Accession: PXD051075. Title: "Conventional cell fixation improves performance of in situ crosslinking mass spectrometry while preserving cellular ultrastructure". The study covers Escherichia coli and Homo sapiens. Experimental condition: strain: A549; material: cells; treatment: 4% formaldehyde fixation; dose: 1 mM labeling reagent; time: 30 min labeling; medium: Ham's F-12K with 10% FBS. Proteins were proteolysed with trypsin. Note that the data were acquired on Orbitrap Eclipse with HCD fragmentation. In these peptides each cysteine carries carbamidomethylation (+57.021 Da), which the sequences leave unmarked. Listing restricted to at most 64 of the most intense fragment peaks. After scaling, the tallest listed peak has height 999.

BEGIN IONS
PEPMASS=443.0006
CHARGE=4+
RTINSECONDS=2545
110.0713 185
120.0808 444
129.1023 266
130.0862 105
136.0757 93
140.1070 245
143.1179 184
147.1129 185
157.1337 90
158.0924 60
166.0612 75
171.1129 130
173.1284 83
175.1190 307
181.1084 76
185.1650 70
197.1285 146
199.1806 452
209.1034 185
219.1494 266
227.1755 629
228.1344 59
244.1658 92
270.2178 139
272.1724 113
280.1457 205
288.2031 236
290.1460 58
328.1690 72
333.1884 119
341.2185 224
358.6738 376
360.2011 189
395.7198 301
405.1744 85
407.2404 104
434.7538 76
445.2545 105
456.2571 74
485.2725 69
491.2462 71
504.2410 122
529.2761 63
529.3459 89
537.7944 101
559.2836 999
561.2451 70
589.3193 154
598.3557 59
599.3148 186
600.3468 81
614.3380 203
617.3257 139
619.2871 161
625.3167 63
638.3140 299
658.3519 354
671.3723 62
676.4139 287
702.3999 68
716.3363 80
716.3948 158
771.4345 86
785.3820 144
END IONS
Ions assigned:
y1 +K: 147.11
y2 +P: 244.17
y3 +P: 341.22
y3++: 171.11
y5 +GS: 485.27
y6 +L: 598.36
b6++: 360.20
b7++ +A: 395.72
b8++ +V: 445.25
b10++ +QG: 537.79
b13++ +PLG: 671.37
y1-H2O: 129.10
y1-NH3: 130.09
b10-NH3++: 529.28
immonium H: 110.07
Candidate peptides: {"RTPHVQAVQGPLGSPPK": 0.99}
Molecular formula: C78H129N25O22
Calculated mass: 1767.9744 Da
Precursor mass error: -0.6 ppm
Explained intensity: 19%
Backbone bonds with an ion: 10 of 16
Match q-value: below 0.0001
Protein: Plectin (PLEC, Q15149)
Organism: Homo sapiens
Observed mass: 1767.973 Da